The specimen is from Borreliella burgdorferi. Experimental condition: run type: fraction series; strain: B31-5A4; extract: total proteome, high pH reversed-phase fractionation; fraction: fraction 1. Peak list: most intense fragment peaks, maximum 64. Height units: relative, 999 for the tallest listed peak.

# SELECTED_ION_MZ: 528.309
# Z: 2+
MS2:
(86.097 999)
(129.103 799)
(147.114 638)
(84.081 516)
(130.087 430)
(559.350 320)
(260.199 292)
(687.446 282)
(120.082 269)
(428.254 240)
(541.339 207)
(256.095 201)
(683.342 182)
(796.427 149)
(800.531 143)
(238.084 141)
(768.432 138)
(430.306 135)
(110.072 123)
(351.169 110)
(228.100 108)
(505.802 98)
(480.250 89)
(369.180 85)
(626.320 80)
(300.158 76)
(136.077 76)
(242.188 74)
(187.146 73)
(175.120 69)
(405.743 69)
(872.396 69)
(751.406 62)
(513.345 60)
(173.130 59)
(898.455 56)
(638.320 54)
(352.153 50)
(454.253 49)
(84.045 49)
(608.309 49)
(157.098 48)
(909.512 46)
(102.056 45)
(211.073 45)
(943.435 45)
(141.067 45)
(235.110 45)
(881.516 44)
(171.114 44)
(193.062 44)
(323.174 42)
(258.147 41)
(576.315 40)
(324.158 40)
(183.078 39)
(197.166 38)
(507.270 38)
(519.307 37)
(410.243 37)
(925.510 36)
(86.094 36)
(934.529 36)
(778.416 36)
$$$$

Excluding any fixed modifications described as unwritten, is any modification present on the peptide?
Yes. Present: acetylation on the N-terminus.

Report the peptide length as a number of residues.
The peptide is 9 residues long.

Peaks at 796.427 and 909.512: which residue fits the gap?
The observed gap, 113.085, agrees with the residue mass of leucine or isoleucine (L/I), 113.084.

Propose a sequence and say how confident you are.
(+42.01)-IRGQEGLIK, probability 0.90

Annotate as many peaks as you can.
86.097,immonium L/I
129.103,y1-H2O
147.114,y1
84.081,immonium K-NH3
130.087,y1-NH3
559.350,y5
260.199,y2
541.339,y5-H2O
683.342,b6
796.427,b7
768.432,a7
430.306,y4
480.250,b4-NH3
626.320,b5
300.158,EGL internal
242.188,y2-H2O
84.045,immonium E-H2O
608.309,b5-H2O
909.512,b8
102.056,immonium E
881.516,a8
171.114,GL internal
519.307,prec-H2O 2+
778.416,b7-H2O

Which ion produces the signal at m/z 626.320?
That peak, m/z 626.320, is b5: the first 5 residues (IRGQE), charge 1+.

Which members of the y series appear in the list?
y1, y2, y4 and y5.